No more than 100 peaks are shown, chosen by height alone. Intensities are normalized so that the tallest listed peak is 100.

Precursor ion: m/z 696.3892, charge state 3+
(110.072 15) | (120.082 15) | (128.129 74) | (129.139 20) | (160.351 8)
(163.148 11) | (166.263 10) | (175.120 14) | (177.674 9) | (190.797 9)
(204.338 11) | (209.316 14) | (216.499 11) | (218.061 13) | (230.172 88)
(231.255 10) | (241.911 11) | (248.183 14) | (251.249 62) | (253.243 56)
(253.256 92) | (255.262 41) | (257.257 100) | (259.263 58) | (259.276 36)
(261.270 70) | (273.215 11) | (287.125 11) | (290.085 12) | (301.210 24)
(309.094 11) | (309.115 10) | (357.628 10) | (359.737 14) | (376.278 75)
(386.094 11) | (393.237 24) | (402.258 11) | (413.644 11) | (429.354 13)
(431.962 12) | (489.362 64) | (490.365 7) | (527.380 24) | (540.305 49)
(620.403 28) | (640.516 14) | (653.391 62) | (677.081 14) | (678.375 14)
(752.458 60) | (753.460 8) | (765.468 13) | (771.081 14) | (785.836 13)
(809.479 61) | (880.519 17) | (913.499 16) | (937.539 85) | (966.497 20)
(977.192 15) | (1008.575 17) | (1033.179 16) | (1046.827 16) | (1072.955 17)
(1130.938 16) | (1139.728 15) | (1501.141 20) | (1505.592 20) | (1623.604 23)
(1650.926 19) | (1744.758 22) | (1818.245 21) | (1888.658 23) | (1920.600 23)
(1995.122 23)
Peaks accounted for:
- y1 +K(tmt), 376.278
- y2 +L, 489.362
- y3 +M, 620.403
- y6 +GC(cam)E, 966.497
- b1 +(tmt)-Y, 393.237
- b2 +F, 540.305
- b3 +L, 653.391
- b4 +V, 752.458
- b5 +G, 809.479
- b6 +A, 880.519
- b7 +G, 937.539
- b8 +A, 1008.575
- immonium F, 120.082
- intact tag, 230.172
- tag reporter, 128.129
- tag reporter, 129.139
- y2 isotope, 490.365
- b4 isotope, 753.460
Candidate: (tmt)-YFLVGAGAIGC(cam)EMLK(tmt)
Probability: 0.99
Elemental formula: C90[13C]8H157N19[15N]2O24S2
Mass error: +4.6 ppm
Taxon: Mytilus galloprovincialis
Observed mass: 2086.146 Da
Stretches of unproven order: G10-E12

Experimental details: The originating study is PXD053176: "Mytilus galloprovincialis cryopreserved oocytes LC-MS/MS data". The sample comes from Mytilus galloprovincialis. Conditions of this sample: material: oocytes; multiplexed conditions: seawater control, DMSO 1.5 M, ethylene glycol 1.5 M, each cryoprotectant with flash freezing or monitored slow freezing; fraction: 8. The proteins underwent trypsin digestion. Instrument = LTQ Orbitrap Elite.